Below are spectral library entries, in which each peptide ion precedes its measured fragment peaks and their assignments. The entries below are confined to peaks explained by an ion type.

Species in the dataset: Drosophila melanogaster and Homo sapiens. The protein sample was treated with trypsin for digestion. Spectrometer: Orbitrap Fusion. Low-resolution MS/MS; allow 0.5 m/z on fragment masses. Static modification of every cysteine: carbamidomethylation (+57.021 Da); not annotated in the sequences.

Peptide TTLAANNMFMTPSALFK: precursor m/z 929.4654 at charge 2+
120.11, 75 "immonium F"
147.04, 37 "y1+"
175.10, 59 "a2+"
203.07, 41 "b2+"
298.08, 62 "b3-H2O+"
316.06, 37 "b3+"
387.15, 35 "b4+"
572.14, 33 "b6+"
662.27, 100 "y6+"
663.32, 32 "y6+ M+1"
763.31, 74 "y7+"
1041.40, 84 "y9+"
1042.58, 58 "y9+ M+1"
1172.39, 49 "y10+"
Posterior probability: 0.99

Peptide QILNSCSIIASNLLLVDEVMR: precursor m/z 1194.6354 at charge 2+
214.15, 87 "a2+"
242.14, 67 "b2+"
306.03, 13 "y2+"
337.16, 13 "b3-H2O+"
338.12, 24 "b3-NH3+"
355.11, 34 "b3+"
451.00, 15 "b4-H2O+"
451.99, 42 "b4-NH3+"
469.13, 15 "b4+"
534.22, 64 "y4+"
535.34, 18 "y4+ M+1"
539.11, 58 "b5-NH3+"
540.24, 14 "b5-NH3+ M+1"
556.19, 20 "b5+"
649.16, 100 "y5+"
650.13, 34 "y5+ M+1"
698.28, 23 "b6-H2O+"
748.13, 72 "y6+"
861.24, 94 "y7+"
862.22, 27 "y7+ M+1"
898.31, 12 "b8-H2O+"
899.28, 35 "b8-NH3+"
974.34, 62 "y8+"
975.36, 22 "y8+ M+1"
1011.34, 15 "b9-H2O+"
1012.30, 18 "b9-NH3+"
1087.61, 22 "y9+"
1159.50, 12 "a11+"
1201.38, 18 "y10+"
1288.50, 32 "y11+"
1289.39, 30 "y11+ M+1"
1359.67, 31 "y12+"
Posterior probability: 0.99

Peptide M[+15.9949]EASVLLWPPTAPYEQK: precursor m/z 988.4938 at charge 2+
147.06, 3 "y1+"
159.07, 6 "immonium W"
277.07, 14 "b2+"
330.10, 4 "b3-H2O+"
348.06, 21 "b3+"
417.08, 6 "b4-H2O+"
435.09, 5 "b4+"
516.06, 8 "b5-H2O+"
534.09, 7 "b5+"
619.16, 3 "a6+"
629.18, 4 "b6-H2O+"
647.13, 11 "b6+"
648.16, 4 "b6+ M+1"
664.21, 24 "y5+"
735.19, 7 "y6+"
742.28, 5 "b7-H2O+"
760.28, 6 "b7+"
836.19, 3 "y7+"
928.30, 6 "b8-H2O+"
933.32, 9 "y8+"
934.32, 5 "y8+ M+1"
1012.36, 6 "y9-H2O+"
1030.32, 100 "y9+"
1031.32, 65 "y9+ M+1"
1216.40, 9 "y10+"
Posterior probability: 0.99